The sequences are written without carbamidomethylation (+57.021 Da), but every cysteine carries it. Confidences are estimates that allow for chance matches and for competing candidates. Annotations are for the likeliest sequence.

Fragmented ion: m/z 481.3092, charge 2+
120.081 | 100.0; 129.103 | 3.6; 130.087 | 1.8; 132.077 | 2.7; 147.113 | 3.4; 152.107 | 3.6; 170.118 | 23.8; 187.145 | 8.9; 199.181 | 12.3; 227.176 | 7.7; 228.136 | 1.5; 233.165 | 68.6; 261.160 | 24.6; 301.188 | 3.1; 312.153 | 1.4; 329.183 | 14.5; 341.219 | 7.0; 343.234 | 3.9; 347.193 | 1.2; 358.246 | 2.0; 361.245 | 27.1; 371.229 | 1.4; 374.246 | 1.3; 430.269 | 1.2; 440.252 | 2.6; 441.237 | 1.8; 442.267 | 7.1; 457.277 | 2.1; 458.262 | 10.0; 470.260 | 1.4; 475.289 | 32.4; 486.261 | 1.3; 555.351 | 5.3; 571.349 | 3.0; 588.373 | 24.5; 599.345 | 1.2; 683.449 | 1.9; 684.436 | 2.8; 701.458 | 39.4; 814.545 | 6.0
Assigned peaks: 147.113 is y1 +K, 361.245 is y2 +K(hib), 475.289 is y3 +N, 588.373 is y4 +I, 701.458 is y5 +L, 814.545 is y6 +L, 261.160 is b2 +FL, 374.246 is b3 +L, 129.103 is y1-H2O, 130.087 is y1-NH3, 343.234 is y2-H2O, 457.277 is y3-H2O, 458.262 is y3-NH3, 571.349 is y4-NH3, 684.436 is y5-NH3, 233.165 is a2, 199.181 is int. LL-CO, 227.176 is int. LL, 228.136 is int. IN, 301.188 is int. NK(hib)-CO, 329.183 is int. NK(hib), 341.219 is int. LIN, 442.267 is int. INK(hib), 555.351 is int. LINK(hib), 120.081 is Imm-F
Best match: FLLINK(hib)K [very likely]
Modified residues: hydroxyisobutyrylation on K6
Formula: C47H80N10O11
Calculated mass: 960.6008 Da
Precursor mass error: +3.2 ppm
From protein: Solute carrier family 2, facilitated glucose transporter member 3 (Slc2a3, P32037)
Residues: 211-217
Species: Mus musculus
Neutral mass: 960.604 Da

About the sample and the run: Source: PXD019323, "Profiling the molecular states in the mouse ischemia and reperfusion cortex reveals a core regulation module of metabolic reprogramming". Sample source (organism): Mus musculus. Proteins were subjected to digestion with trypsin. These are HCD spectra acquired on Q Exactive Plus.